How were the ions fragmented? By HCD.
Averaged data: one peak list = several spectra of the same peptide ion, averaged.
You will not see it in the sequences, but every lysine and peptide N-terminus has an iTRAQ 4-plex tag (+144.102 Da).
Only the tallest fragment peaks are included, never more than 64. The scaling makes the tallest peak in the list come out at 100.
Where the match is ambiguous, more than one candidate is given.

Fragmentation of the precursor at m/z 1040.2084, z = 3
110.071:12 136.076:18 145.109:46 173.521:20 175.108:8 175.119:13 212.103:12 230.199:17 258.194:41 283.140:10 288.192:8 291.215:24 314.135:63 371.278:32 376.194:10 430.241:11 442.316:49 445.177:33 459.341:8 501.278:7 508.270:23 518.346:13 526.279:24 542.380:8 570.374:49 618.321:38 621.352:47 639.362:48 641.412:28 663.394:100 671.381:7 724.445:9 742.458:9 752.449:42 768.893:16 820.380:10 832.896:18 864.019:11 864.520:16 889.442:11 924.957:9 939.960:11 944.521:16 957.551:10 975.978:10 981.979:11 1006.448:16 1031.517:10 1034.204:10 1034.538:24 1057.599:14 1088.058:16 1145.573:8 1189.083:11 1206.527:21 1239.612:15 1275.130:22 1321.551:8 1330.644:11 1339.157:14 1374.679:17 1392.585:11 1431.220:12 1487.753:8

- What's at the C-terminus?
  Residue: arginine (R).

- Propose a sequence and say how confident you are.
  ILAQATSDLVNAIKADAEGESDLENSR (confident)

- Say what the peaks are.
  175.12 (y1), 376.19 (y3), 618.32 (y5), 820.38 (y7), 1006.45 (y9), 1206.53 (y11), 1321.55 (y12), 1392.59 (y13), 832.90 (y14^2+), 889.44 (y15^2+), 924.96 (y16^2+), 981.98 (y17^2+), 1031.52 (y18^2+), 1088.06 (y19^2+), 1145.57 (y20^2+), 1189.08 (y21^2+), 1239.61 (y22^2+), 1275.13 (y23^2+), 1339.16 (y24^2+), 1374.68 (y25^2+), 1431.22 (y26^2+), 258.19 (b1), 371.28 (b2), 442.32 (b3), 570.37 (b4), 641.41 (b5), 742.46 (b6), 944.52 (b8), 1057.60 (b9), 864.02 (b14^2+), 1330.64 (y24-NH3^2+), 724.45 (b6-H2O), 230.20 (a1), 542.38 (a4), 1034.20 (p-H2O^3+), 1034.54 (p-NH3^3+), 145.11 (cleaved tag), 864.52 (b14^2+ 13C)

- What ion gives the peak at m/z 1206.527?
  At m/z 1206.527 the ion is y11, which denotes the last 11 residues (AEGESDLENSR), charge 1+.

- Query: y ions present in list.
  y1, y3, y5, y7, y9, y11, y12, y13, y14, y15, y16, y17, y18, y19, y20, y21, y22, y23, y24, y25 and y26.

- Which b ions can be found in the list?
  b1, b2, b3, b4, b5, b6, b8, b9 and b14.